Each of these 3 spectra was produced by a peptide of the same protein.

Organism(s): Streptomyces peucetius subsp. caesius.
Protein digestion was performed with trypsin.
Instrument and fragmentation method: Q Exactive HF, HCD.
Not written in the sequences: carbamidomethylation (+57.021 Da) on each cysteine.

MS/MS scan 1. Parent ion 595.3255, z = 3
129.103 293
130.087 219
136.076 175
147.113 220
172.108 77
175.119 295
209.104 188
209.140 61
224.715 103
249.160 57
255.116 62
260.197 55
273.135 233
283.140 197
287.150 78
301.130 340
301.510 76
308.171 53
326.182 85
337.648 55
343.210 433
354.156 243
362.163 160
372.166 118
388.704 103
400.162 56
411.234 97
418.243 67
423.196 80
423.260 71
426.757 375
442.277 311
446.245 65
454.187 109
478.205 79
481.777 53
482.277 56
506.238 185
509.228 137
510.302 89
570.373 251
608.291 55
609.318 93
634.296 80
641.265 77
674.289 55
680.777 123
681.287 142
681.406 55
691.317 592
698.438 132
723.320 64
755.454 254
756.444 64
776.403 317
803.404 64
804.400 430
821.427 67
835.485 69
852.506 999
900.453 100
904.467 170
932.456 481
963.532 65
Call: FRSDQGLQPGQKVPAR
Match confidence: 99%
Close rivals: none in contention
Interpreted peaks: y1 (175.119) | y3 (343.210) | y3(2+) (172.108) | y4 (442.277) | y5 (570.373) | y6 (698.438) | y7 (755.454) | y8 (852.506) | y8(2+) (426.757) | b4 (506.238) | b5 (634.296) | b6 (691.317) | b7 (804.400) | b8 (932.456) | y3-17 (326.182) | y6-17 (681.406) | y8-17 (835.485) | y8-17(2+) (418.243) | y9-17 (963.532) | y9-17(2+) (482.277) | b2-17 (287.150) | b6-17 (674.289) | b6-17(2+) (337.648) | a7 (776.403) | a8 (904.467) | QPG internal (283.140) | PGQK internal (411.234) | PGQKV internal (510.302)

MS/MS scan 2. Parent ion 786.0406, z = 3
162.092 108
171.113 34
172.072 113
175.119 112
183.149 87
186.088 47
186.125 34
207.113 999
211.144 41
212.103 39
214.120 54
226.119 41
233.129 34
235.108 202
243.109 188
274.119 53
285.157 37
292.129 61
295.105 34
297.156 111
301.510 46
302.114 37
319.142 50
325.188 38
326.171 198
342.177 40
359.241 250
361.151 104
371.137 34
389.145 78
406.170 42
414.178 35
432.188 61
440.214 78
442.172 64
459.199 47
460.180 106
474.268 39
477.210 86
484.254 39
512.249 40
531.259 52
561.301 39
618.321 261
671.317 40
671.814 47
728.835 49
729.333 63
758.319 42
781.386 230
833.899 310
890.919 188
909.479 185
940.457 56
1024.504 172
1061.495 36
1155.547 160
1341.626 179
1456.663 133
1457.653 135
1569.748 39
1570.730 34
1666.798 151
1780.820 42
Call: SFGNAVNPLDWMDKYGSDALR
Match confidence: 99%
Close rivals: none in contention
Interpreted peaks: y1 (175.119) | y3 (359.241) | y4 (474.268) | y5 (561.301) | y6 (618.321) | y7 (781.386) | y8 (909.479) | y9 (1024.504) | y10 (1155.547) | y11 (1341.626) | y11(2+) (671.317) | y12 (1456.663) | y12(2+) (728.835) | y13 (1569.748) | y14 (1666.798) | y14(2+) (833.899) | y15 (1780.820) | y15(2+) (890.919) | y16(2+) (940.457) | b2 (235.108) | b3 (292.129) | b4 (406.170) | b5 (477.210) | b3-18 (274.119) | b4-17 (389.145) | b5-18 (459.199) | b5-17 (460.180) | a2 (207.113) | AV internal (171.113) | GN internal (172.072) | PL-28 internal (183.149) | NA internal (186.088) | VN-28 internal (186.125) | PL internal (211.144) | NP internal (212.103) | VN internal (214.120) | GNA internal (243.109) | NAV internal (285.157) | DW internal (302.114) | FGN internal (319.142) | NPL internal (325.188) | PLD internal (326.171) | GNAV internal (342.177) | NPLD internal (440.214) | PLDW internal (512.249) | PLDWMD internal (758.319) | y11(2+)+i (671.814) | y12(2+)+i (729.333)

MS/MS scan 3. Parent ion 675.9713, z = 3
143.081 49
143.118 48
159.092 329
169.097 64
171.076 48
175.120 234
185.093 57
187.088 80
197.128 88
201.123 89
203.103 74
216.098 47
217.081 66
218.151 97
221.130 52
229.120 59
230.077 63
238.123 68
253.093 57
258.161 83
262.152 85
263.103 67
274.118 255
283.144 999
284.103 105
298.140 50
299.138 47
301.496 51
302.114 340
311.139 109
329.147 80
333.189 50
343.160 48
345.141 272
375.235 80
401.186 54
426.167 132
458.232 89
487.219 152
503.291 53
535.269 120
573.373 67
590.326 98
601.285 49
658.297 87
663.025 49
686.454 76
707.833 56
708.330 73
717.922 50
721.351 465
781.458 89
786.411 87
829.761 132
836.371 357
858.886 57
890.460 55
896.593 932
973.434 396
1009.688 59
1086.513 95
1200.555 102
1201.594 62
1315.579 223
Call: YFDWVDNLHDWCISR
Match confidence: 99%
Close rivals: none in contention
Interpreted peaks: y1 (175.120) | y2 (262.152) | y3 (375.235) | y4 (535.269) | y5 (721.351) | y6 (836.371) | y7 (973.434) | y7(2+) (487.219) | y8 (1086.513) | y9 (1200.555) | y10 (1315.579) | y10(2+) (658.297) | y11(2+) (707.833) | b2 (311.139) | b3 (426.167) | a2 (283.144) | IS internal (201.123) | DN internal (230.077) | HD internal (253.093) | FD internal (263.103) | DW-28 internal (274.118) | DW internal (302.114) | VDN internal (329.147) | DNL internal (343.160) | imm. W (159.092) | y11(2+)+i (708.330)

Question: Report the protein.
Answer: Valine--tRNA ligase (valS, A0ABY6I816).

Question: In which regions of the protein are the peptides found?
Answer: YFDWVDNLHDWCISR (400-414), SFGNAVNPLDWMDKYGSDALR (534-554), FRSDQGLQPGQKVPAR (741-756).

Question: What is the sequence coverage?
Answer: 6%, that is 52 of 873 residues.